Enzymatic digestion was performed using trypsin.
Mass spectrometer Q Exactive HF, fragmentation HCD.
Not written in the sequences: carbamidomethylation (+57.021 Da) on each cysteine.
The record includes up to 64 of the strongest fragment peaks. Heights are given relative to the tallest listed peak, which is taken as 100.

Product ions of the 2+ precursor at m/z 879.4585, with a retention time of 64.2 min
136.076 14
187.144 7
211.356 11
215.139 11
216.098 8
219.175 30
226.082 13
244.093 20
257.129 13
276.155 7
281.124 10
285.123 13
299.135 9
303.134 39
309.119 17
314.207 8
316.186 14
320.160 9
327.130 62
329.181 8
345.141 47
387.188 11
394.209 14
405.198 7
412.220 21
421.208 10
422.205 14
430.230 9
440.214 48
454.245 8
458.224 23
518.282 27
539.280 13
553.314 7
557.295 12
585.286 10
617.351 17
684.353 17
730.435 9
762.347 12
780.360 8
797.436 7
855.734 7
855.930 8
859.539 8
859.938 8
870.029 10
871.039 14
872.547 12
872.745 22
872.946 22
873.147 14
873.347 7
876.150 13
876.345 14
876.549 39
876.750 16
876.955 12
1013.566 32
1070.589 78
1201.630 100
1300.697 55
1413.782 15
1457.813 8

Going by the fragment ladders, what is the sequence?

Given a precursor m/z of 879.4585 and a charge of 2+, the neutral mass equals 1756.902 Da.

The y ladder begins at 19.018 (water plus a proton) and is read from the C-terminus:
y2 276.155: +257.137 = possibly E + K, or R + T (order not shown)
y3 405.198: +129.043 = E
y4 518.282: +113.084 = L/I
y5 617.351: +99.069 = V
y6 730.435: +113.084 = L/I
y8 1013.566: +283.131 = possibly P + W (order not shown)
y9 1070.589: +57.023 = G
y10 1201.630: +131.041 = M
y11 1300.697: +99.067 = V
y12 1413.782: +113.085 = L/I
Delta mass, final y ion to intact peptide (MH+): 344.13 = residues not identified by this step

b ions in order from the N-terminus, measured from a proton (1.007):
b2 244.093: +243.086 = possibly D + Q, or E + N, or G + W (order not shown)
b3 345.141: +101.048 = T
b4 458.224: +113.083 = L/I
b5 557.295: +99.071 = V

So far the sequence reads [gap 243.086]TLVMG[gap 283.131]LVLE[gap 257.137], with masses in place of the unread parts. Leu and Ile weigh the same, so both are written L.

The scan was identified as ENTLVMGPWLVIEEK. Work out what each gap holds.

The gap of 243.086 is EN, calculated 243.086.
The gap of 283.131 is PW, calculated 283.132.
The gap of 257.137 is EK, calculated 257.138.
Total: 1756.907 Da calculated, 1756.902 Da from the precursor.

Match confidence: 0.99
Fragment matches: 1201.630 (y10) | 1070.589 (y9) | 327.130 (b3-H2O) | 1300.697 (y11) | 440.214 (b4-H2O) | 345.141 (b3) | 1013.566 (y8) | 518.282 (y4) | 458.224 (b4) | 244.093 (b2) | 617.351 (y5) | 1413.782 (y12) | 539.280 (b5-H2O) | 226.082 (b2-H2O) | 557.295 (b5) | 387.188 (y3-H2O) | 215.139 (TL internal) | 730.435 (y6) | 430.230 (a4) | 216.098 (a2) | 314.207 (TLV internal) | 329.181 (NTL internal) | 454.245 (GPWL internal) | 405.198 (y3) | 276.155 (y2) | 187.144 (TL-CO internal)